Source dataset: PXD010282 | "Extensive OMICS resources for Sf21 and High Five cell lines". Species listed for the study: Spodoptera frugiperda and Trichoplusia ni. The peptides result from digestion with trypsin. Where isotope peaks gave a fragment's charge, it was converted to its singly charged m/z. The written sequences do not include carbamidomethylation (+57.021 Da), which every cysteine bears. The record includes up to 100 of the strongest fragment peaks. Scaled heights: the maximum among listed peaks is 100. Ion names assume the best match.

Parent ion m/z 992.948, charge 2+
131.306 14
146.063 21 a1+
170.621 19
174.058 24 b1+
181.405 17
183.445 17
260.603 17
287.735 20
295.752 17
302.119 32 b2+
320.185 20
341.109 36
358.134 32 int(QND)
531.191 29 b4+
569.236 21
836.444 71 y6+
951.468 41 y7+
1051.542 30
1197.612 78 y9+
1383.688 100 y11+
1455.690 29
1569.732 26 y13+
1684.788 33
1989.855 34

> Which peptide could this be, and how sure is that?
(+42.01)-MQNDAGEFVDLYCPRK
Confidence in the match: 99%

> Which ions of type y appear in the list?
y6, y7, y9, y11 and y13.

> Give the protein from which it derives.
Small ribosomal subunit protein eS21 (RpS21, Q962Q8, Spodoptera frugiperda), residues 1 to 16 (shared; other genes: 2).